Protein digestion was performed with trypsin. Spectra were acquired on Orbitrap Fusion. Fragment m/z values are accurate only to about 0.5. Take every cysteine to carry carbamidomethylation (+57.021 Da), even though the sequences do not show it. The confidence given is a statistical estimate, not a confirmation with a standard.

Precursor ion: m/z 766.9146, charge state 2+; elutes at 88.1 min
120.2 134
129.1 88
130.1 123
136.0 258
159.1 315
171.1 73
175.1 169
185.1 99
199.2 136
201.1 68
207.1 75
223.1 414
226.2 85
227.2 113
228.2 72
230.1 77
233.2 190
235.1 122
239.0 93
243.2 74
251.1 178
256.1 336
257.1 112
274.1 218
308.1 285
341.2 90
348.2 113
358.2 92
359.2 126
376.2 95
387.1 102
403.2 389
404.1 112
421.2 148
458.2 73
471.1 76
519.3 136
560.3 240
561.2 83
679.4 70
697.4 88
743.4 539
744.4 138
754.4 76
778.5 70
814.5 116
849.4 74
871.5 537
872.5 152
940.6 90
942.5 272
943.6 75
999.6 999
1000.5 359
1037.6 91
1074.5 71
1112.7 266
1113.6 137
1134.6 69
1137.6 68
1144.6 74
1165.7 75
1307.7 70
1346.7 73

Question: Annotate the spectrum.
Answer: immonium F = 120.2 | y1 = 175.1 | b2-H2O or y2-H2O = 256.1 | b2 or y2 = 274.1 | y3-NH3 = 358.2 | b3-H2O = 403.2 | b3-H2O iso1 = 404.1 | b3 = 421.2 | y7 = 743.4 | y7 iso1 = 744.4 | y8 = 814.5 | y9 = 871.5 | y9 iso1 = 872.5 | y10 = 942.5 | y10 iso1 = 943.6 | y11 = 999.6 | y11 iso1 = 1000.5 | y12 = 1112.7 | y12 iso1 = 1113.6 | y14 = 1346.7

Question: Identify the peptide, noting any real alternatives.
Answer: {"WSFIGAGAPSALTVR": "firm, 99%"}

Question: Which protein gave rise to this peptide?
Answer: Anthranilate synthase component 1 (trpE, A0QX93), residues 84 to 98.

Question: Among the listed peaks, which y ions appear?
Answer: y1, y7, y8, y9, y10, y11, y12 and y14.